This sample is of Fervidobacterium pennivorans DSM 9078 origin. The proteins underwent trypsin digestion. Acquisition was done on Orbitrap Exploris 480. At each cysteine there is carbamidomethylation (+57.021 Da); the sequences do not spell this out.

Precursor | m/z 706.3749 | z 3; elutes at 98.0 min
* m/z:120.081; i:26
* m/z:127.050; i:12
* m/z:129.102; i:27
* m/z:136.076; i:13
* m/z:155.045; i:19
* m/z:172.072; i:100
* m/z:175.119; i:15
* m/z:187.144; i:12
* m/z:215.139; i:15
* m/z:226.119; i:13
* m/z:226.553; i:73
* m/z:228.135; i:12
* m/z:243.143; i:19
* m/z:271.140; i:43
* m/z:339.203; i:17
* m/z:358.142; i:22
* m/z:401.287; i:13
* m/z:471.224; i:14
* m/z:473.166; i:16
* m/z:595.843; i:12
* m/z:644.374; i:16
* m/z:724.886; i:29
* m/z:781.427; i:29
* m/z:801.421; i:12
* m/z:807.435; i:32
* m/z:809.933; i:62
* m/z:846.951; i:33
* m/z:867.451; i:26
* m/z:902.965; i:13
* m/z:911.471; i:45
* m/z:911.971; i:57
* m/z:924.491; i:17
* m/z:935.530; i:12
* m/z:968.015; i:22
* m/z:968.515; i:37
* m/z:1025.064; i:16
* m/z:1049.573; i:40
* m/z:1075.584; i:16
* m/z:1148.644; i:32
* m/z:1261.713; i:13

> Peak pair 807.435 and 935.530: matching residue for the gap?
The two peaks differ by 128.095; this matches lysine (K), residue mass 128.095.

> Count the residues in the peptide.
Peptide length = 19 residues.

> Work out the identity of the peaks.
175.119 (y1) | 401.287 (y3) | 644.374 (y6) | 807.435 (y7) | 935.530 (y8) | 1049.573 (y9) | 1148.644 (y10) | 809.933 (y14^2) | 867.451 (y15^2) | 172.072 (b2) | 271.140 (b3) | 801.421 (y14-NH3^2) | 155.045 (b2-NH3) | 243.143 (a3) | 358.142 (internal-PME) | 471.224 (internal-PMEI) | 473.166 (internal-DPME) | 136.076 (immonium Y)

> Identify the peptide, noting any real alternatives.
GNVIDPMEIVNKYGADILR
Conf.: 0.99

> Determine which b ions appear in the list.
b2 and b3.

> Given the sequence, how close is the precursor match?
Error +2.0 ppm vs. calculated m/z 706.3735.

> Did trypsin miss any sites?
Cleavage did not occur after K12; the total is 1.

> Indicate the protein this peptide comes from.
Isoleucine--tRNA ligase (ileS, Q9XDB4), residues 596 to 614.